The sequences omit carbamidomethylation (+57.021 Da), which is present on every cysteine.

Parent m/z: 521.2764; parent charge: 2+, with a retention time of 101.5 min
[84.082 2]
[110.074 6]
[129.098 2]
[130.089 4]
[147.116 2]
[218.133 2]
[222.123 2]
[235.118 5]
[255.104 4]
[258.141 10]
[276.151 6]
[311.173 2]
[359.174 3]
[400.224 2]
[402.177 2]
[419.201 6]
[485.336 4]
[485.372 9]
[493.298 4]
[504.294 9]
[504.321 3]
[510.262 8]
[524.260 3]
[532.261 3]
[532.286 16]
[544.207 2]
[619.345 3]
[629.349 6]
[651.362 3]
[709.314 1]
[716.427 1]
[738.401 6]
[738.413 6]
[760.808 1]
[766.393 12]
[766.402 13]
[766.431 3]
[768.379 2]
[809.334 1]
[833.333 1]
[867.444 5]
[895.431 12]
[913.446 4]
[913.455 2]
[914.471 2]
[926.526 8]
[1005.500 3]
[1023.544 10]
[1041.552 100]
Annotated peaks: {"immonium K-NH3": 84.082, "immonium H": 110.074, "y1-NH3": 130.089, "y1": 147.116, "b2-NH3": 255.104, "y2-H2O": 258.141, "y2": 276.151, "b3-NH3": 402.177, "b3": 419.201, "a4": 504.294, "y4": 510.262, "b4": 532.286, "b5": 629.349, "a6": 738.401, "b6": 766.402, "a7": 867.444, "b7": 895.431, "y7": 926.526, "precursor": 1041.552}
Proposed peptide: DRFLPHEK, 0.99
Error: -2.0 ppm; Cleavages seen: 6 of 7; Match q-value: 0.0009; Residues the ladder does not order: R2-F3

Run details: The digest was prepared with trypsin.